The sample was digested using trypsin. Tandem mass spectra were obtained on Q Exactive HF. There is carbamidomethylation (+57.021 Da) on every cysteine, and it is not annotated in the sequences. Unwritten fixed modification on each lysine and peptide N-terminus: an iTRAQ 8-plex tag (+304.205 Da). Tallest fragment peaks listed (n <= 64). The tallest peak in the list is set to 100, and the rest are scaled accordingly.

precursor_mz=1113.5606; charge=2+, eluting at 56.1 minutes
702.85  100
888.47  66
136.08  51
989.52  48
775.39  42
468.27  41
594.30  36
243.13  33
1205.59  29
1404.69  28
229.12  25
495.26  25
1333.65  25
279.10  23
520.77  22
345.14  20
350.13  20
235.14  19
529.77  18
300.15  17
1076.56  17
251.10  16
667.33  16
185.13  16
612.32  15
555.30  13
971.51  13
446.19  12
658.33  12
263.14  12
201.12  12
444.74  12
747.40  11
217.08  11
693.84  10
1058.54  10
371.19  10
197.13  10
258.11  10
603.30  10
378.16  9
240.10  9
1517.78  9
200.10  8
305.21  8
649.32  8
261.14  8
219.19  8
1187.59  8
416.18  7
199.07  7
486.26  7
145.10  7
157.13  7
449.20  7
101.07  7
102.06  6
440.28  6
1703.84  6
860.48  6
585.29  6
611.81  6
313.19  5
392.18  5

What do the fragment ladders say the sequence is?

A precursor at m/z 1113.5606 with charge 2+ means a neutral mass of 2225.107 Da.

The b ladder begins at 1.007 (a proton) and is read from the N-terminus:
b1 468.27: +467.26 = Y with the terminal +304.21
b2 555.30: +87.03 = S
b3 612.32: +57.02 = G
b4 775.39: +163.07 = Y
b5 888.47: +113.08 = L/I
b6 989.52: +101.05 = T
b7 1076.56: +87.04 = S
b8 1205.59: +129.03 = E
b9 1333.65: +128.06 = Q
b10 1404.69: +71.04 = A
b11 1517.78: +113.09 = L/I
b ion 1703.84: +186.06 = a gap consistent with W, or A + D, or E + G
Last b -> MH+ - H2O (whole peptide): 504.26 = a gap, not read here

Combined: YSGYLTSEQAL{186.06}{504.26}. These steps give only the mass of each gap. Mass does not tell L from I, so L stands for either.

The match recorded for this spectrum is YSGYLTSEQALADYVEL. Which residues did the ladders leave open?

AD accounts for the 186.06 gap (calc. 186.064).
YVEL accounts for the 504.26 gap (calc. 504.258).
Calculated mass 2225.105 Da; observed 2225.107 Da.

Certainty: 99%
Peak assignments:
101.07 Q immonium
102.06 E immonium
136.08 Y immonium
157.13 int(AL-CO)
185.13 int(AL)
199.07 int(SE-H2O)
200.10 int(QA)
201.12 int(VE-CO)
217.08 int(SE)
229.12 int(VE)
235.14 int(YV-CO)
240.10 int(EQ-H2O)
243.13 y2-H2O
251.10 int(DY-CO)
258.11 int(EQ)
261.14 y2
263.14 int(YV)
279.10 int(DY)
300.15 int(LAD)
313.19 int(QAL)
345.14 int(SEQ)
350.13 int(ADY)
371.19 int(ALAD)
378.16 int(DYV)
416.18 int(SEQA)
440.28 a1
446.19 int(TSEQ)
449.20 int(ADYV)
468.27 b1
555.30 b2
612.32 b3
747.40 a4
775.39 b4
860.48 a5
888.47 b5
971.51 b6-H2O
989.52 b6
1058.54 b7-H2O
1076.56 b7
1187.59 b8-H2O
1205.59 b8
1333.65 b9
1404.69 b10
1517.78 b11
1703.84 b13